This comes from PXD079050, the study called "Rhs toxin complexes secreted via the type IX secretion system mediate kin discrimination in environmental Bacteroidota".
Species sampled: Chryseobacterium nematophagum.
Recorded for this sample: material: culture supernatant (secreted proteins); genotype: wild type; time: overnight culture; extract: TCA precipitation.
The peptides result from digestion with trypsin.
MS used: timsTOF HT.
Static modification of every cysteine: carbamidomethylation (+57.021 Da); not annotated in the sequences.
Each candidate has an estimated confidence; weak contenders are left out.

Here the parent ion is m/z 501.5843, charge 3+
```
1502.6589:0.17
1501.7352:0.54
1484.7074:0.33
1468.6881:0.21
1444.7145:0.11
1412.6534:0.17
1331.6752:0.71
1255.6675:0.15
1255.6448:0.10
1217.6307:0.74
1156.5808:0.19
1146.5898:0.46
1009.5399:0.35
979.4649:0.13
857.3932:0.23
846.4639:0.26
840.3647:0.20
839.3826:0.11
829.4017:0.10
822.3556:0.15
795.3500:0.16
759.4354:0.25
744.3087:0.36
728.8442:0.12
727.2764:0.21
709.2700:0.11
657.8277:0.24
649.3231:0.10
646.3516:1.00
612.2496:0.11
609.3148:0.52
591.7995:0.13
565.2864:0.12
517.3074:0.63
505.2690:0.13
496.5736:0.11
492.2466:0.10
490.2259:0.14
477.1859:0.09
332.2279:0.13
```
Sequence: GNNAHYSLEGQGKK (confidence 99%)
Mods: none
Monoisotopic mass: 1501.7274 Da
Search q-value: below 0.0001
Fragment assignments:
m/z 332.2279: y3
m/z 517.3074: y5
m/z 646.3516: y6
m/z 759.4354: y7
m/z 846.4639: y8
m/z 1009.5399: y9
m/z 505.2690: y9^2
m/z 1146.5898: y10
m/z 1217.6307: y11
m/z 609.3148: y11^2
m/z 1331.6752: y12
m/z 744.3087: b7
m/z 857.3932: b8
m/z 565.2864: y10-17^2
m/z 657.8277: y12-17^2
m/z 477.1859: b5-17
m/z 727.2764: b7-17
m/z 839.3826: b8-18
m/z 840.3647: b8-17